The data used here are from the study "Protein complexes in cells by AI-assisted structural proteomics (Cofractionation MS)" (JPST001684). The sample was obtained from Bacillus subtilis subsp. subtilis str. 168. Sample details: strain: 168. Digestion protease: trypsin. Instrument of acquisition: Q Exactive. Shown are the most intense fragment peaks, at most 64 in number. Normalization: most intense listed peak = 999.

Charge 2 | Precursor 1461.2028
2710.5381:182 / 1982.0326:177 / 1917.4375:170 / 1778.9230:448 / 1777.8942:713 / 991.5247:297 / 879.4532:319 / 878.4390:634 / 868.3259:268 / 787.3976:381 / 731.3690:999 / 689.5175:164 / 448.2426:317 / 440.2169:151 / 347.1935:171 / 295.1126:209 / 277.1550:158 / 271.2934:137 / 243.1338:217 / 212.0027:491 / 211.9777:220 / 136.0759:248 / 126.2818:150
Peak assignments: 347.1935 y3; 448.2426 y4; 731.3690 y6; 878.4390 y7; 991.5247 y8; 1777.8942 y15; 243.1338 b2; 868.3259 b7; 277.1550 internal YL; 295.1126 internal MY; 440.2169 internal YLY; 136.0759 imm. Y
Call: IEESDMYLYPDLNTFVIFPWTAEK [fairly confident]
Elemental formula: C138H197N27O41S
Mass error: +1.0 ppm
Matched intensity: 61%
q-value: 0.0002
From protein: Glutamine synthetase (glnA, P12425)
Residues: 63-86
Taxon: Bacillus subtilis
Neutral mass: 2920.391 Da
Order not fixed by the main ion series: I1-E2, E3-Y7, L8-Y9, P10-V16, P19-W20, A22-K24